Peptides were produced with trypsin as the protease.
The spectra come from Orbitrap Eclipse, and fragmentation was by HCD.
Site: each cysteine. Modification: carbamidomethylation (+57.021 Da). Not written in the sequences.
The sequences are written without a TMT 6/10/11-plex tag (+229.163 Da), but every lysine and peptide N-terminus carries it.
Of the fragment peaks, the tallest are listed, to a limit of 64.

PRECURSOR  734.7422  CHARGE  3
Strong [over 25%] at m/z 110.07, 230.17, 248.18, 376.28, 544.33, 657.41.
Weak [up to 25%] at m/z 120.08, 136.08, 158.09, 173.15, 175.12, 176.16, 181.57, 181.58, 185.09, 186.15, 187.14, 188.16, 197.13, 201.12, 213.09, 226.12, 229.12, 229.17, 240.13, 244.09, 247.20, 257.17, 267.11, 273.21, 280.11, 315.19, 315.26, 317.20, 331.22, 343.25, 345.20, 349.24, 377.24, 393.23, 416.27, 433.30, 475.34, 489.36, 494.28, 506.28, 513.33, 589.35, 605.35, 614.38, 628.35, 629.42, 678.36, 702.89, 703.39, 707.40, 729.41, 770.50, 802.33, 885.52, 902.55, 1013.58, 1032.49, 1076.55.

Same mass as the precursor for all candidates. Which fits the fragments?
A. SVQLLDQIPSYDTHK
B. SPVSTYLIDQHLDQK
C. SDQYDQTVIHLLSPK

A, i.e. SVQLLDQIPSYDTHK. b and y ions matched in the spectrum: 13 for A, 2 for B and 2 for C.

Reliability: very strong
Fragment ions: 376.28: y1+ | 513.33: y2+ | 257.17: y2++ | 614.38: y3+ | 729.41: y4+ | 1076.55: y7+ | 317.20: b1+ | 416.27: b2+ | 544.33: b3+ | 657.41: b4+ | 770.50: b5+ | 885.52: b6+ | 1013.58: b7+ | 629.42: a4+ | 185.09: internal-PS | 201.12: internal-LD-CO | 229.12: internal-LD | 244.09: internal-DQ | 110.07: immonium H | 136.08: immonium Y | 230.17: tag ion